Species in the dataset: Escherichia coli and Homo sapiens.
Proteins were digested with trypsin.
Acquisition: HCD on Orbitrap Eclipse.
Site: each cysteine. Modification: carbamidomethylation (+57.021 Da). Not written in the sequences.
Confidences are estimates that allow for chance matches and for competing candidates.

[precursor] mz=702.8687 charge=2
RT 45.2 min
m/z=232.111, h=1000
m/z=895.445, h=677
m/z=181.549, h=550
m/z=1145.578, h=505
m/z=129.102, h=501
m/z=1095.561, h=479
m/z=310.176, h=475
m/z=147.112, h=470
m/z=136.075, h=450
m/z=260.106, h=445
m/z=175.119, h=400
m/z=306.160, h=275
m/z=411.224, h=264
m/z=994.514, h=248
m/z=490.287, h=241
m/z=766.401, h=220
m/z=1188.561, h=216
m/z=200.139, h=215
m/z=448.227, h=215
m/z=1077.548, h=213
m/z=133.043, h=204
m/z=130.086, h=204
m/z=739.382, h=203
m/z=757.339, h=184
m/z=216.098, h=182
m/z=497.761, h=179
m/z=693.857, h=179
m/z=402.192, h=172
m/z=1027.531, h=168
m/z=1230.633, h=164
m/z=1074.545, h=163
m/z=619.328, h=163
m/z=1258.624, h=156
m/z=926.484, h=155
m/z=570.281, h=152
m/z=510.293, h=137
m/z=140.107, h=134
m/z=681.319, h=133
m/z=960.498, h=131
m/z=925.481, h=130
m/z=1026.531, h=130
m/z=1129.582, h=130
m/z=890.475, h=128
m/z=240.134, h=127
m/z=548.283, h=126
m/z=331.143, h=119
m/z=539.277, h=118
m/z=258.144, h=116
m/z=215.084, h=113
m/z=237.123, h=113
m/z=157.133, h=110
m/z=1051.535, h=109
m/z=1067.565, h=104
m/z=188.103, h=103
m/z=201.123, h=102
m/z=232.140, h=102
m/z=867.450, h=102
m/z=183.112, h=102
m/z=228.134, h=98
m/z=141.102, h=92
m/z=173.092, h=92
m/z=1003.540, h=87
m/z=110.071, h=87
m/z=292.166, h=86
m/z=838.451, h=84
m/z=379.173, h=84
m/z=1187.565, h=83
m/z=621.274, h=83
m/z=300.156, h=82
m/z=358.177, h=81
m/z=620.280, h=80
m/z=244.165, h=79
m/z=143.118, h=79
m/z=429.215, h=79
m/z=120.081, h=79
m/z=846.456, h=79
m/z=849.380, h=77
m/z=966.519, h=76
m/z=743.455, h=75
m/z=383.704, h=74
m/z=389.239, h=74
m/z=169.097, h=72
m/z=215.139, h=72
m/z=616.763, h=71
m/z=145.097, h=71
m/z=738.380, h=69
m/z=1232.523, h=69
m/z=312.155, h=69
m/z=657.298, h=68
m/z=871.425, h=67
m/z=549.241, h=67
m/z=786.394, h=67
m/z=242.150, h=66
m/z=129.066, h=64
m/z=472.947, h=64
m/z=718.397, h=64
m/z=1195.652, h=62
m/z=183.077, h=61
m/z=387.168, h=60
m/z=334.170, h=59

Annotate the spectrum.
147.11 y1 | 310.18 y2 | 411.22 y3 | 510.29 y4 | 1003.54 y9 | 402.19 b3 | 570.28 b5 | 334.17 b6 2+ | 766.40 b7 | 383.70 b7 2+ | 895.45 b8 | 448.23 b8 2+ | 994.51 b9 | 497.76 b9 2+ | 1095.56 b10 | 548.28 b10 2+ | 1258.62 b11 | 129.10 y1-H2O | 130.09 y1-NH3 | 292.17 y2-H2O | 1077.55 b10-H2O | 539.28 b10-H2O 2+ | 867.45 a8 | 966.52 a9 | 1067.57 a10 | 1230.63 a11 | 693.86 p-H2O 2+ | 136.08 immonium Y

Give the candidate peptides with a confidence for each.
- MNRPAPVEVTYK (99%)
Probable second peptide in the scan: CVANNQVETLEK [z=2] - 260.11 b2 | 331.14 b3 | 389.24 y3 | 490.29 y4 | 619.33 y5 | 718.40 y6 | 846.46 y7 | 960.50 y8 | 1074.55 y9 | 1145.58 y10